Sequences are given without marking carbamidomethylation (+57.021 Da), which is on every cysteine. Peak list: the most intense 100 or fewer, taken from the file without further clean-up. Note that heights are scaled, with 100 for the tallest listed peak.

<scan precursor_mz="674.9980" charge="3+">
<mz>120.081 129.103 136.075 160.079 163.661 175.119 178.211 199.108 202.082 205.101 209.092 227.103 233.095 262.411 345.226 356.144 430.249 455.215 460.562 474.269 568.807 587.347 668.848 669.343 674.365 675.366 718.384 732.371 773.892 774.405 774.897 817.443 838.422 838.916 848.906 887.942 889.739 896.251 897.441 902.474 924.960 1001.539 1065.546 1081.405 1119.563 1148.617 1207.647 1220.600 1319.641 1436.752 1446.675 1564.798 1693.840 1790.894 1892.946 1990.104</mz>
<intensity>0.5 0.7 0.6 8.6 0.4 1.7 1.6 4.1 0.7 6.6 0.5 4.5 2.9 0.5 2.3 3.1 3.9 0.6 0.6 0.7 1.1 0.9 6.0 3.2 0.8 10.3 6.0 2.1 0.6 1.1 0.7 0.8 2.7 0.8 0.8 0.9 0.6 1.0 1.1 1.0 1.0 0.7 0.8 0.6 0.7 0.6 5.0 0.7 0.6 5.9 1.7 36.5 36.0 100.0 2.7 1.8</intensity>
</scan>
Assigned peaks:
- 175.119: y1
- 345.226: y3
- 474.269: y4
- 587.347: y5
- 817.443: y7
- 568.807: y9++
- 1207.647: y10
- 668.848: y11++
- 718.384: y12++
- 1564.798: y13
- 1693.840: y14
- 1790.894: y15
- 233.095: b2
- 773.892: y13-H2O++
- 838.422: y14-H2O++
- 205.101: a2
- 199.108: TP internal
- 209.092: PE-H2O internal
- 227.103: PE internal
- 356.144: PEE internal
- 455.215: PEEV internal
- 136.075: Imm-Y
- 669.343: y11++ 13C
- 838.916: y14-H2O++ 13C
First choice: MTPEEVEAYRTELEGIR (high)
Modifications: none
Chemical formula: C86H139N23O31S
Theoretical neutral mass: 2021.9728 Da
Mass error: -0.3 ppm
Backbone bonds with an ion: 12 of 16
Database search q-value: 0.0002
Order taken from the database: M1-T2, Y9-R10, T11-E12, G15-I16

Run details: The study covers Spodoptera frugiperda and Trichoplusia ni. Sample details: strain: High Five; material: cells; extract: tryptic peptides, high pH reversed-phase prefractionated; method: MaxQuant Andromeda peak list, HCD FTMS. Protease for the digest: trypsin. Fragment m/z values are singly charged equivalents where a charge could be assigned, and as recorded otherwise.